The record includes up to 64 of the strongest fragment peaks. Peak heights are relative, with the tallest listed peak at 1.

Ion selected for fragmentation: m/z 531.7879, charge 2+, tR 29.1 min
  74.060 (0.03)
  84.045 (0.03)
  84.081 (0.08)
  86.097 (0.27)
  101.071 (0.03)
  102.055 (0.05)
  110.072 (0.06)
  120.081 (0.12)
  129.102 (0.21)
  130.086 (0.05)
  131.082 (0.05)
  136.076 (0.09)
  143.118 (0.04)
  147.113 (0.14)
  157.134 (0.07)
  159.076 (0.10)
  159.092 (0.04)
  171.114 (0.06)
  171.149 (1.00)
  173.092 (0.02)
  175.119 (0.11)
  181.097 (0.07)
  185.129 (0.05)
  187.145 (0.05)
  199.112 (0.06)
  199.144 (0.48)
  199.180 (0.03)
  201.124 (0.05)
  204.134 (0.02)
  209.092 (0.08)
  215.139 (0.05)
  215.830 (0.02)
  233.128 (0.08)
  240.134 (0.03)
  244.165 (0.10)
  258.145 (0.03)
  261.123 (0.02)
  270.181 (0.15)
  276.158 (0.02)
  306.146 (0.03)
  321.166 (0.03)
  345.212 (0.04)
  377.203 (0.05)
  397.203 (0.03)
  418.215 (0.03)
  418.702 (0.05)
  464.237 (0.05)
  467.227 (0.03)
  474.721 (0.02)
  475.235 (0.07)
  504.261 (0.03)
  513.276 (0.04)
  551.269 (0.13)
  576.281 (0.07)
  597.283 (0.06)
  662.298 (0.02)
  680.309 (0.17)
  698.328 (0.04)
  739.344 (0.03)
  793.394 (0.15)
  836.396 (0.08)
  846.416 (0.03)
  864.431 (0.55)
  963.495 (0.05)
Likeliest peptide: VVALESSTEK
Conf.: secure
PTMs: none
Bond coverage: 9 of 9
Protein's organism: Ectocarpus siliculosus
Identified fragments:
74.060 → imm(T)
84.045 → imm(E-H2O)
84.081 → imm(K-NH3)
86.097 → imm(L/I)
102.055 → imm(E)
129.102 → y(1)-H2O
130.086 → y(1)-NH3
143.118 → int VA-CO
147.113 → y(1)
157.134 → int AL-CO
171.114 → int VA
171.149 → a(2)
185.129 → int AL
199.144 → b(2)
258.145 → y(2)-H2O
270.181 → b(3)
276.158 → y(2)
377.203 → y(3)
397.203 → y(7)^2
464.237 → y(4)
551.269 → y(5)
662.298 → y(6)-H2O
680.309 → y(6)
793.394 → y(7)
846.416 → y(8)-H2O
864.431 → y(8)
963.495 → y(9)

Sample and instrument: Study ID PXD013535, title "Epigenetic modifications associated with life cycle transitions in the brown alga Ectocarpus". Sample organism: Ectocarpus siliculosus. Conditions of this sample: strain: Ec32; material: histones from isolated nuclei; extract: acid-extracted histones, SDS-PAGE gel band, protease digest. Peptides were generated by digestion with trypsin. Recorded with HCD fragmentation (instrument: Q Exactive HF-X).